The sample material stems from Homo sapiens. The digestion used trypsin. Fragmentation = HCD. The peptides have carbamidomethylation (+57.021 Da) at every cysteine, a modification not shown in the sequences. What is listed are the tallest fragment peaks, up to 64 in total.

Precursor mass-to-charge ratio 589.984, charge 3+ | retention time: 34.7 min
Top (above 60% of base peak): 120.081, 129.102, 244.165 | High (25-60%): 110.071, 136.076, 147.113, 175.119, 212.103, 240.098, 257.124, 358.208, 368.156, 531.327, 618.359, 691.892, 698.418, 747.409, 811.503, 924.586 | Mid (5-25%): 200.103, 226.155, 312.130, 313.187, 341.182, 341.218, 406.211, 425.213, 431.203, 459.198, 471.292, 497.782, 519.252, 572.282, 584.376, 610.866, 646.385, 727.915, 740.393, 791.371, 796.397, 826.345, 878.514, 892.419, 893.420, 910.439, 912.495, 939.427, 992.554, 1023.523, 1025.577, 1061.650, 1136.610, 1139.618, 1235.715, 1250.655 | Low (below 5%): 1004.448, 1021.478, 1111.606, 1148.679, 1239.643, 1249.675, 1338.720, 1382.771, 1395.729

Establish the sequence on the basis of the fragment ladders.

From precursor m/z 589.984 and charge 3+, the neutral mass comes to 1766.930 Da.

y series, C-terminal end first, starting from the mass of water plus a proton (19.018):
y1 147.113: +128.095 = K
y2 244.165: +97.052 = P
y3 358.208: +114.043 = N
y4 471.292: +113.084 = L/I
y5 584.376: +113.084 = L/I
y6 698.418: +114.042 = N
y7 811.503: +113.085 = L/I
y8 924.586: +113.083 = L/I
y9 1061.650: +137.064 = H
y10 1148.679: +87.029 = S
y11 1235.715: +87.036 = S
y12 1382.771: +147.056 = F
Subtract the last y ion from the whole peptide (MH+): 385.17 = an unassigned stretch

Together the steps give <385.17>FSSHLLNLLNPK, with each open stretch written as its mass. Read L as L or I.

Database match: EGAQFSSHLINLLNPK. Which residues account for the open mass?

EGAQ weighs 385.160, for the gap of 385.17.
Peptide mass: 1766.932 Da (calculated).

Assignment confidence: confident
Fragment assignments: 110.071 is imm H; 120.081 is imm F; 129.102 is y1-H2O; 147.113 is y1; 200.103 is internal AQ; 212.103 is internal NP; 226.155 is y2-H2O; 240.098 is b3-H2O; 244.165 is y2; 257.124 is internal GAQ; 312.130 is internal SSH; 341.182 is y3-NH3; 341.218 is internal LIN; 358.208 is y3; 368.156 is b4-H2O; 425.213 is internal SSHL; 459.198 is internal FSSH; 471.292 is y4; 531.327 is y9²⁺; 584.376 is y5; 618.359 is y11²⁺; 691.892 is y12²⁺; 698.418 is y6; 747.409 is y13-NH3²⁺; 811.503 is y7; 826.345 is b8-H2O; 924.586 is y8; 939.427 is b9-H2O; 1061.650 is y9; 1148.679 is y10; 1235.715 is y11; 1382.771 is y12